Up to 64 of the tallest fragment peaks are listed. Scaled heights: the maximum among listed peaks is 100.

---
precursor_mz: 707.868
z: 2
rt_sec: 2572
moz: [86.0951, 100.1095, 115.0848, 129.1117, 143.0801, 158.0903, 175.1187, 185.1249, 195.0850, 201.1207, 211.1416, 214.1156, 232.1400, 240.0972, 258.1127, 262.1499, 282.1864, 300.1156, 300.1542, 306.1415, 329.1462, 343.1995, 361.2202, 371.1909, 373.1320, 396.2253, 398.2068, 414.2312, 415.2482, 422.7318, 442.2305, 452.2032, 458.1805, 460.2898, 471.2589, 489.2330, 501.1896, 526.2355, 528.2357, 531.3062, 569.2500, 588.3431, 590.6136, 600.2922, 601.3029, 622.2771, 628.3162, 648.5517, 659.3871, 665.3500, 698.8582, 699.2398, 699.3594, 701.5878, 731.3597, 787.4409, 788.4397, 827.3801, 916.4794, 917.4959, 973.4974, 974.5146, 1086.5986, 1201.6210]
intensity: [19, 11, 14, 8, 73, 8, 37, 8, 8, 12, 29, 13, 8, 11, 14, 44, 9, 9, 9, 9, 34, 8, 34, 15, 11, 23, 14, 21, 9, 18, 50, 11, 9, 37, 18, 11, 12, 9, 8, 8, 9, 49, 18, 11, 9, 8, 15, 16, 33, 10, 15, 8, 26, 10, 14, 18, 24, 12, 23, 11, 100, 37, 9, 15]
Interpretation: AAADLGEQAGAVVSR
Reliability: 99%
Chemical formula: C58H99N19O22
Calculated monoisotopic mass: 1413.7212 Da
Bonds covered: 12 of 14
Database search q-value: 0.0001
Protein: Hydrolase (HFX_2616, I3R7T4)
Observed mass: 1413.721 Da
Order not fixed by the main ion series: G10-A11
Marked peaks: 973.50 = y10+, 143.08 = b2+, 442.23 = b5+, 588.34 = y6+, 262.15 = y2+, 175.12 = y1+, 460.29 = y4+, 329.15 = b4+, 361.22 = y3+, 659.39 = y7+, 699.36 = parent-NH3++, 916.48 = y9+, 414.23 = a5+, 86.10 = Imm-L/I, 787.44 = y8+, 698.86 = parent-H2O++, 628.32 = y13-NH3++, 1201.62 = y12+, 371.19 = int AADL, 115.08 = a2+, 214.12 = b3+, 827.38 = b9+, 300.15 = int ADL, 1086.60 = y11+, 601.30 = y12++, 129.11 = Imm-R, 158.09 = y1-NH3+

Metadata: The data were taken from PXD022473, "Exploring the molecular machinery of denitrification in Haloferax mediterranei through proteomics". Derived from Haloferax mediterranei ATCC 33500. Sample conditions: strain: R-4 (ATCC 33500); material: membrane fraction (detergent micelles); genotype: wild type; treatment: anaerobic with 50 mM nitrate (denitrifying); time: 6 days anaerobic incubation; medium: 20% salt water with 0.5% yeast extract; extract: Triton X-100 solubilised membrane proteins; method: reversed-phase peptide LC, positive ESI QTOF, Auto MS/MS. The digestion used trypsin. Fragmentation: CID.